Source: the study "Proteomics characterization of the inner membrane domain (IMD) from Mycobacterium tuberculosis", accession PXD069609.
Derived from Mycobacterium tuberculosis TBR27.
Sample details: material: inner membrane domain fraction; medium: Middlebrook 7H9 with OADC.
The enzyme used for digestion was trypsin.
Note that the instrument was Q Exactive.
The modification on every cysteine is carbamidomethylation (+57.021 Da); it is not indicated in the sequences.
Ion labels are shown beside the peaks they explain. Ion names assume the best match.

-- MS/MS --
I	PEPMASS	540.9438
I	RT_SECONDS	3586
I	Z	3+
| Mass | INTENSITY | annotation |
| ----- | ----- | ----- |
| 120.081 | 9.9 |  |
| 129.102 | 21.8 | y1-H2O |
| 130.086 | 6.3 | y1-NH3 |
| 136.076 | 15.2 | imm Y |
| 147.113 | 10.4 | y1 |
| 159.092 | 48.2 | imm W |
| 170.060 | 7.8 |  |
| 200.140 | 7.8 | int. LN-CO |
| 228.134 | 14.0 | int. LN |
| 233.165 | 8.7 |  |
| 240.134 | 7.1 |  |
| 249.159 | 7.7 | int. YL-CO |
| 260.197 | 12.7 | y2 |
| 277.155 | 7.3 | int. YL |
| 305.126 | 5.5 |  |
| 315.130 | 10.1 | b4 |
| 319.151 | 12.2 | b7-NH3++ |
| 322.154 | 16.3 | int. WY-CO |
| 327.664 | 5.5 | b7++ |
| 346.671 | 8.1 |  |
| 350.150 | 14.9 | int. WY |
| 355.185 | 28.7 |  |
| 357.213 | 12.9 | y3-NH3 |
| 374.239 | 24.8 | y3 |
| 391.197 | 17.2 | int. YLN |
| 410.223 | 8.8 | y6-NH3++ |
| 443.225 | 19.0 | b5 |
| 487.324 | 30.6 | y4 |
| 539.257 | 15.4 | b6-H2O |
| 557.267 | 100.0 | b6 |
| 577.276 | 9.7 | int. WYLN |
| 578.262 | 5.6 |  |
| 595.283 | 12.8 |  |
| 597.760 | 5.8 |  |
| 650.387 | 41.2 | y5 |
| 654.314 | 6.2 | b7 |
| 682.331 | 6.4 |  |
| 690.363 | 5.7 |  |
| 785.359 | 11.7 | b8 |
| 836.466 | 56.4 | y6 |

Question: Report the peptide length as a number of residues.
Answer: 14 amino acid residues.

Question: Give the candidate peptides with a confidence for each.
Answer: GGAEKNPMWYLNLK
Match confidence: 0.99
Runners-up: nothing close